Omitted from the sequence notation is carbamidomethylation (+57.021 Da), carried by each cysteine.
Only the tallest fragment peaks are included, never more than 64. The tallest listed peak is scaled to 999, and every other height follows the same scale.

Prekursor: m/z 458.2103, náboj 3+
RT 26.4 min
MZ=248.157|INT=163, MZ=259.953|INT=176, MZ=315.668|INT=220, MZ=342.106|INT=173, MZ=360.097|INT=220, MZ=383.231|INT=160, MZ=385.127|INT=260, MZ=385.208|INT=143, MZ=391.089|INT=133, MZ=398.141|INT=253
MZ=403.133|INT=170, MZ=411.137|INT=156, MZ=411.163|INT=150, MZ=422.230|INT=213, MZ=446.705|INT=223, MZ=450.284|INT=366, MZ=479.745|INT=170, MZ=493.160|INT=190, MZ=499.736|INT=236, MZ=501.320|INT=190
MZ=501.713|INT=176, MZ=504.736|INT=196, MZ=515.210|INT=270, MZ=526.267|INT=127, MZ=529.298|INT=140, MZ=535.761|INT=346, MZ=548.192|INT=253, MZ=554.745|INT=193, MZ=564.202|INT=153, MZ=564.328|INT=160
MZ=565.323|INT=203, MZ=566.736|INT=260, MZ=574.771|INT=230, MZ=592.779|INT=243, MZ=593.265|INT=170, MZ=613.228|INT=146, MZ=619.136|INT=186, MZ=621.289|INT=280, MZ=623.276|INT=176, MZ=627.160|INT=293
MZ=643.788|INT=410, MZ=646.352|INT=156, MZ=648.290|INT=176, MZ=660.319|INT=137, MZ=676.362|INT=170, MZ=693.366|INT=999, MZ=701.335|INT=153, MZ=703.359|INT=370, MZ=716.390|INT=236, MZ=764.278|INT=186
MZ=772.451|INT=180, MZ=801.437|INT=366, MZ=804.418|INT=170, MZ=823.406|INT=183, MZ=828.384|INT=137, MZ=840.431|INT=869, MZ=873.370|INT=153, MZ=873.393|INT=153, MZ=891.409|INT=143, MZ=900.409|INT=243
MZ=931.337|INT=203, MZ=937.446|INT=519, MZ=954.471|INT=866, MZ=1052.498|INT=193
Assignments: {"450.28": "y3", "564.33": "y4", "693.37": "y5", "840.43": "y6", "954.47": "y7", "592.78": "y9++", "823.41": "y6-NH3", "937.45": "y7-NH3", "1052.50": "y8-NH3"}
Peptide: STDDNFENKFR
Assignment confidence: confident, 99%
Elemental formula: C58H85N17O22
Calculated mass: 1371.6055 Da
Error: +2.6 ppm
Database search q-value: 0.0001
Protein match: Probable protein-translocating porin PorT (SAMN05444388_101475, A0A1M6QV27)
Taxon: Flavobacterium johnsoniae
Order taken from the database: S1-T2, K9-R11

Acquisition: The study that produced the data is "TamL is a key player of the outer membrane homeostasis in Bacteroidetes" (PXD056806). The sample was sourced from Flavobacterium johnsoniae. Experimental condition: medium: CYE medium. The enzyme used for digestion was trypsin. Instrument = timsTOF Pro.